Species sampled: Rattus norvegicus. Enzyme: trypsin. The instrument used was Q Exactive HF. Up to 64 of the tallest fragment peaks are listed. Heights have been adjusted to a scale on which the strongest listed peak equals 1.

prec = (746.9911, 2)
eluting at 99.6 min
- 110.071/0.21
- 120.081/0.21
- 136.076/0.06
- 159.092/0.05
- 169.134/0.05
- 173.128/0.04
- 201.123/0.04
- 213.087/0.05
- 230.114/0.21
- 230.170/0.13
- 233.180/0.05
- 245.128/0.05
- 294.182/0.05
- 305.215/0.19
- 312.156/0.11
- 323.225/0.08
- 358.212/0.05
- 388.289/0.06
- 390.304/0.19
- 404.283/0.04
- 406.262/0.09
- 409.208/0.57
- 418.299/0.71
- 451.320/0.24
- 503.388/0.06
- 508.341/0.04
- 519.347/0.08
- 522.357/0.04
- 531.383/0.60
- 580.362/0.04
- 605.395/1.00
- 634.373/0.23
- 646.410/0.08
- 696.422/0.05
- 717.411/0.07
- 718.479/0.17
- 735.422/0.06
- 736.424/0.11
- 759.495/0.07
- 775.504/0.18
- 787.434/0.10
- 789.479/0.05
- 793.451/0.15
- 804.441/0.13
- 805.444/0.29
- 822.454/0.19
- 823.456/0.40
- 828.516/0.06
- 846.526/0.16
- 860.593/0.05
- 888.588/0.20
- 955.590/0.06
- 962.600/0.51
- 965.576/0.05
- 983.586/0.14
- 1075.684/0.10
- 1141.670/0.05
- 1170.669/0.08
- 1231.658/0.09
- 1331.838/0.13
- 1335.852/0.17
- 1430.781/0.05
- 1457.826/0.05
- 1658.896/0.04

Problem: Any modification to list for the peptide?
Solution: Yes. What should be reported: a TMTpro tag on the N-terminus and a TMTpro tag on K8.

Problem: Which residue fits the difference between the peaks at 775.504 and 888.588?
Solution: The match is leucine or isoleucine (L/I): gap 113.084, residue mass 113.084.

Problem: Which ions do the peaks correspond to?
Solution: y1 +K[TMTpro] at 451.32, y2 +G at 508.34, y3 +P at 605.40, y4 +L at 718.48, y6 +PF at 962.60, y7 +I at 1075.68, b1 +[TMTpro]-I at 418.30, b2 +I at 531.38, b4 +PF at 775.50, b5 +L at 888.59, a1 at 390.30, a2 at 503.39, a5 at 860.59, internal PF at 245.13, internal IPF at 358.21, imm(F) at 120.08, intact tag at 305.22

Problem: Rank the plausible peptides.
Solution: [TMTpro]-IIPFLPGK[TMTpro]
P(correct): 99%

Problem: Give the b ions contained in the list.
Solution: b1, b2, b4 and b5.